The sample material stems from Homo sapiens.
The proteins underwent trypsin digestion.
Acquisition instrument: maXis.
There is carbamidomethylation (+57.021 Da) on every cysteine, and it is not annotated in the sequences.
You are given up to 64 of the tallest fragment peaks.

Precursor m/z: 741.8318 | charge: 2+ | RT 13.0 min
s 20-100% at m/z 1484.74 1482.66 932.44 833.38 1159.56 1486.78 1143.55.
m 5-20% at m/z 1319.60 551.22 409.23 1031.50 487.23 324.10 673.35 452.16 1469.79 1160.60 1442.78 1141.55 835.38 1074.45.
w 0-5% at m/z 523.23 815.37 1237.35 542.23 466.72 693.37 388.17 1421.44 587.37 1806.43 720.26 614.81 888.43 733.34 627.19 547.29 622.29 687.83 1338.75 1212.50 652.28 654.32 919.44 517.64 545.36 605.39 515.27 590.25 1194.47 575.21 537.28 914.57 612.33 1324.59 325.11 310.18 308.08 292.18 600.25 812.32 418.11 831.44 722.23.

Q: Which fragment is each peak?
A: {"409.23": "y3", "673.35": "y5", "833.38": "y6", "932.44": "y7", "466.72": "y7²⁺", "1031.50": "y8", "1159.56": "y9", "1319.60": "y10", "324.10": "b2", "452.16": "b3", "551.22": "b4", "1074.45": "b8", "815.37": "y6-H2O", "1141.55": "y9-H2O", "1194.47": "b9-NH3", "523.23": "a4", "1482.66": "prec", "388.17": "int CQV", "487.23": "int CQVV"}

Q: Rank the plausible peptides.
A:
1. YCQVVCTYHPR | 0.99